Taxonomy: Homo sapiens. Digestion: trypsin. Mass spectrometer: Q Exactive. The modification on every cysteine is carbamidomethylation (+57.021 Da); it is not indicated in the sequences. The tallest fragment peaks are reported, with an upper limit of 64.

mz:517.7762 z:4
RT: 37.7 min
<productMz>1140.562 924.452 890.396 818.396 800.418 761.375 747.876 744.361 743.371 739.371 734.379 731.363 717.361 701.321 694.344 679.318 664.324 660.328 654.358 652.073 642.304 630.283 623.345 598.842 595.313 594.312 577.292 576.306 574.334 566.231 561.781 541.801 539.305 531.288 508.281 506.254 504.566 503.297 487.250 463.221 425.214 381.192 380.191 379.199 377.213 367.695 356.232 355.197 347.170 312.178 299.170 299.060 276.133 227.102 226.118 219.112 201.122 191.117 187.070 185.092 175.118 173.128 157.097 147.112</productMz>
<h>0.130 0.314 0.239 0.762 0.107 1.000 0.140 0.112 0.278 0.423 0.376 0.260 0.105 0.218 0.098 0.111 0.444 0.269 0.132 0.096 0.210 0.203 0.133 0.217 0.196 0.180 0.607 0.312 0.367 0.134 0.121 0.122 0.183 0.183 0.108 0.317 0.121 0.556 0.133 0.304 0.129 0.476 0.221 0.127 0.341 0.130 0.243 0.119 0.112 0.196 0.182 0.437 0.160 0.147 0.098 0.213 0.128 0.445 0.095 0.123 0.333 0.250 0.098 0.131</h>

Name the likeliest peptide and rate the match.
{"KVQFAPEKPGPQPSAETTR": "99%"}

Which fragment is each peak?
y1 = 175.118 | y3 = 377.213 | y4 = 506.254 | y5 = 577.292 | y6 = 664.324 | y7 = 761.375 | y7^2 = 381.192 | y11 = 1140.562 | y14^2 = 747.876 | b3 = 356.232 | b4 = 503.297 | b5 = 574.334 | b10^2 = 541.801 | b12^2 = 654.358 | y7-H2O = 743.371 | y11-H2O^2 = 561.781 | y14-NH3^2 = 739.371 | int PS-CO = 157.097 | int PS = 185.092 | int FA-CO = 191.117 | int FA = 219.112 | int PQ = 226.118 | int PE = 227.102 | int QF = 276.133 | int QFA = 347.170 | int PEK = 355.197 | int PGPQ = 380.191